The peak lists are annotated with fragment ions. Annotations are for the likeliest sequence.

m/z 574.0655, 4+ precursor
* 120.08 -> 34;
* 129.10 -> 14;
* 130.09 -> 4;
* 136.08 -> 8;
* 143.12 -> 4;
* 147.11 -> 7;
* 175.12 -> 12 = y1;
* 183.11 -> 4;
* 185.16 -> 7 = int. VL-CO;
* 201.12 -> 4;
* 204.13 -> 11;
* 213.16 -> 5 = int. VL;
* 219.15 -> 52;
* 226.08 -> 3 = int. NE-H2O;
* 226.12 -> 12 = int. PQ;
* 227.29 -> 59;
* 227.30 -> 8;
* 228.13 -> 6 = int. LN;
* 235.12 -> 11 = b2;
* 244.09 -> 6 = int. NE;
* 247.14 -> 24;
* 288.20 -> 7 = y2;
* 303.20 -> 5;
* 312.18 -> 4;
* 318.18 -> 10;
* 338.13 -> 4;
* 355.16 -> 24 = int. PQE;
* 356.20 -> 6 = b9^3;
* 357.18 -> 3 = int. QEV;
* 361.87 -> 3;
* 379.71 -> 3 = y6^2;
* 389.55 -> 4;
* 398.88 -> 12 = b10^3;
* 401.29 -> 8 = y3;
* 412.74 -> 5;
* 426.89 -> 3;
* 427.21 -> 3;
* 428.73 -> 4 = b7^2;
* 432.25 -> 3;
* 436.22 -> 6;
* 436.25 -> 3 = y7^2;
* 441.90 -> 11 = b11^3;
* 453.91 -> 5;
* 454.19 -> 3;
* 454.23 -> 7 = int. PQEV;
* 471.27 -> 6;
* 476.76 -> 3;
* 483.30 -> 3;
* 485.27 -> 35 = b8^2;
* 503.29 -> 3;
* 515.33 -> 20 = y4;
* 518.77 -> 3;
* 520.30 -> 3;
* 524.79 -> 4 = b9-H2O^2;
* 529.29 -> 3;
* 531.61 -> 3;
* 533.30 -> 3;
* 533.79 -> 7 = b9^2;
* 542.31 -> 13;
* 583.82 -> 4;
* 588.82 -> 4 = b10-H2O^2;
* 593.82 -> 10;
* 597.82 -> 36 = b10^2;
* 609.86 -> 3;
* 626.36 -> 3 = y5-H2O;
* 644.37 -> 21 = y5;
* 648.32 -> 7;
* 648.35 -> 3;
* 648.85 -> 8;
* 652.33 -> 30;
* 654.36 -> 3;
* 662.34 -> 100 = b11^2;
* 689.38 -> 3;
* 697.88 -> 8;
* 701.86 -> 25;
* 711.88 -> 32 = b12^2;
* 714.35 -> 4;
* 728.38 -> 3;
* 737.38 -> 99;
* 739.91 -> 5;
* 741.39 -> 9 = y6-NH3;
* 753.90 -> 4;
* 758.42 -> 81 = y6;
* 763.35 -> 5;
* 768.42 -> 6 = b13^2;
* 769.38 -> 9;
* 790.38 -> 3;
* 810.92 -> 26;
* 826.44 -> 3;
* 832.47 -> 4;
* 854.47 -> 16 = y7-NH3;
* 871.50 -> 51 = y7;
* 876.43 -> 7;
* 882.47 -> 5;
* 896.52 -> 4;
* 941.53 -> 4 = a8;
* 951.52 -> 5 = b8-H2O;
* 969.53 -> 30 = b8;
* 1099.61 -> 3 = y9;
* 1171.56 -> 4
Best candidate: HPIK[+58.0055]HQGLPQEVLNENLLR (medium)
Measured neutral mass: 2292.233 Da

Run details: Sample origin: Homo sapiens. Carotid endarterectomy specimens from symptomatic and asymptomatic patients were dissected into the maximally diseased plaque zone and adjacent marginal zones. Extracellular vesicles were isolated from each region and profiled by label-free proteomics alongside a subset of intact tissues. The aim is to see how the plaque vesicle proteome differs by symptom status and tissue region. The sample was digested using trypsin. The mass spectrometer used was Orbitrap Exploris 480, with HCD as the fragmentation method.